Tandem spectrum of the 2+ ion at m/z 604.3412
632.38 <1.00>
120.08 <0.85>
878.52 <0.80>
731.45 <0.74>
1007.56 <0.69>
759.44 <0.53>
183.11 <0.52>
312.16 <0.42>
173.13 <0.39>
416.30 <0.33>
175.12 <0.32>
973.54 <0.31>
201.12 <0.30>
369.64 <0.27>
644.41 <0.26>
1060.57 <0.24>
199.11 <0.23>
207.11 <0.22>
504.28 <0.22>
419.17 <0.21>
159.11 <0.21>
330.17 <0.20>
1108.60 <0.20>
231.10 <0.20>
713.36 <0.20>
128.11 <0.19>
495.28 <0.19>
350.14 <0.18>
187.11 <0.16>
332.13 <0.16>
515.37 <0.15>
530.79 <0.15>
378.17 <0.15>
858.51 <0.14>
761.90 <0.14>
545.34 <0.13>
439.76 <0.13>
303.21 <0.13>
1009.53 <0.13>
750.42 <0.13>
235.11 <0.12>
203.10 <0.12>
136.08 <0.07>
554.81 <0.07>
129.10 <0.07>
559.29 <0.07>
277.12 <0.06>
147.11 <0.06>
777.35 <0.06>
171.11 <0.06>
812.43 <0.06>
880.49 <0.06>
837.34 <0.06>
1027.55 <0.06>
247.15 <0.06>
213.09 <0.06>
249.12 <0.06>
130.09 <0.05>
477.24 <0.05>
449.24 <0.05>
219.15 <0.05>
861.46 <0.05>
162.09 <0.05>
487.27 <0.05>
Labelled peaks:
- imm(F), 120.08
- y1-H2O, 129.10
- y1-NH3, 130.09
- y1, 147.11
- internal VS-CO, 159.11
- a2, 173.13
- b2-H2O, 183.11
- internal VS, 187.11
- b2, 201.12
- internal TE-CO, 203.10
- internal TE-H2O, 213.09
- internal FV-CO, 219.15
- internal TE, 231.10
- internal FV, 247.15
- internal EF-CO, 249.12
- internal EF, 277.12
- y2, 303.21
- b3-H2O, 312.16
- b3, 330.17
- internal TEF, 378.17
- y3, 416.30
- y7++, 439.76
- a4, 449.24
- b4, 477.24
- y8-H2O++, 495.28
- y8++, 504.28
- y4, 545.34
- y9++, 554.81
- y5, 632.38
- y6, 731.45
- y7, 878.52
- y8, 1007.56
- y9, 1108.60
Proposed sequence: VTEFVSELRK, probability 99%
Mods: none
Calculated monoisotopic mass: 1206.6608 Da
Share of listed intensity explained: 64%
Bonds covered: 9 of 9
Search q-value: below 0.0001

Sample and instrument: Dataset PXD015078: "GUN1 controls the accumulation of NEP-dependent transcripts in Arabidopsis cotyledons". Sample organism: Arabidopsis thaliana. Conditions of this sample: strain: Col-0; genotype: wild type; material: seedlings (cotyledons); treatment: lincomycin; time: 6 days after sowing; extract: soluble protein fraction. Proteolytic enzyme: trypsin. Instrument used: Q Exactive.